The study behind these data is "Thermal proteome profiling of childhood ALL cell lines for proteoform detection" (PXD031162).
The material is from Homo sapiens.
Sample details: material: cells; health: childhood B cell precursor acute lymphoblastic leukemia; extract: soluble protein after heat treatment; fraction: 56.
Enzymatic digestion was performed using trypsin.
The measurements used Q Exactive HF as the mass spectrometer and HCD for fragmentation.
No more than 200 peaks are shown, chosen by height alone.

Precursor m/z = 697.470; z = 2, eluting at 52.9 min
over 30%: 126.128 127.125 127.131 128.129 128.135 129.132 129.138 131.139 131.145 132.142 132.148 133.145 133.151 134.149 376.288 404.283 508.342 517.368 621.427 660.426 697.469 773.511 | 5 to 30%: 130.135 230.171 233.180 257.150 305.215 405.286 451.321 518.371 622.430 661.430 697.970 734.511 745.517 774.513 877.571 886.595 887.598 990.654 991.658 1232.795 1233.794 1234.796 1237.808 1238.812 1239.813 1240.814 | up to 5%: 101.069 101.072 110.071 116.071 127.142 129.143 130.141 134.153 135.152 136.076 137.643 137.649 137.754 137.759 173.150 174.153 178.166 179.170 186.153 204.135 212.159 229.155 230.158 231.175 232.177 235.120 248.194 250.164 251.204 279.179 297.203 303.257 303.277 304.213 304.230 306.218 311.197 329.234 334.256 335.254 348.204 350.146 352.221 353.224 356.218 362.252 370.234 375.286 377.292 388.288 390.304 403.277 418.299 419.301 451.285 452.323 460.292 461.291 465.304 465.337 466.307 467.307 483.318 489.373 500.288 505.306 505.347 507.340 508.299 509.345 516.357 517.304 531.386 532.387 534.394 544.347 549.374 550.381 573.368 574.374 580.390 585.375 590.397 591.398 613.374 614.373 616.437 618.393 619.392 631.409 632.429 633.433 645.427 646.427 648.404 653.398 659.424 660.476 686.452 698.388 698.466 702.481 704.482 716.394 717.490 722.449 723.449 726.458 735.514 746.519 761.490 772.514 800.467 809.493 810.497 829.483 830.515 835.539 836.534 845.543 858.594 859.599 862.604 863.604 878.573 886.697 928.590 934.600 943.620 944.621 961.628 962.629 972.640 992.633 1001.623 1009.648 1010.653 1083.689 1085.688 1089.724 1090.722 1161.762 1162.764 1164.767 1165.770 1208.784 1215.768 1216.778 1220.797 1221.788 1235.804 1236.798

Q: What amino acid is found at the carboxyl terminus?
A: Lysine, written K.

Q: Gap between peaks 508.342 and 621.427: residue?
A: The spacing of 113.085 matches leucine or isoleucine (L/I), whose residue mass is 113.084.

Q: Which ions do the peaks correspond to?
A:
tag reporter 126.128
tag reporter 127.125
tag reporter 127.131
tag reporter 128.129
tag reporter 128.135
tag reporter 129.132
tag reporter 129.138
tag reporter 129.143
tag reporter 130.135
tag reporter 130.141
tag reporter 131.139
tag reporter 131.145
tag reporter 132.142
tag reporter 132.148
tag reporter 133.145
tag reporter 133.151
tag reporter 134.149
tag reporter 134.153
tag reporter 135.152
internal LE[Methyl]-CO 229.155
internal LE[Methyl]-CO isotope 230.158
internal LE[Methyl] 257.150
cleaved tag 305.215
cleaved tag isotope 306.218
internal LE[Methyl]I 370.234
a1 376.288
a1 isotope 377.292
b1 404.283
b1 isotope 405.286
y1 451.321
y1 isotope 452.323
internal LE[Methyl]IL 483.318
a2 489.373
y2 508.342
y2 isotope 509.345
b2 517.368
b2 isotope 518.371
y3 621.427
y3 isotope 622.430
a3 632.429
a3 isotope 633.433
b3 660.426
b3 isotope 661.430
p++ 697.469
p++ isotope 697.970
p++ 2nd isotope 698.466
y4-NH3 717.490
y4 734.511
y4 isotope 735.514
a4 745.517
a4 isotope 746.519
b4 773.511
b4 isotope 774.513
y5 877.571
y5 isotope 878.573
b5 886.595
b5 isotope 887.598
b6 943.620
b6 isotope 944.621
y6-H2O 972.640
y6 990.654
y6 isotope 991.658

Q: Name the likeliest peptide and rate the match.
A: [TMTpro]-VLE[Methyl]ILGK[TMTpro]
ID confidence: 0.90

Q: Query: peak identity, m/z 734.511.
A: The peak at m/z 734.511 is y4: the last 4 residues (ILGK), charge 1+.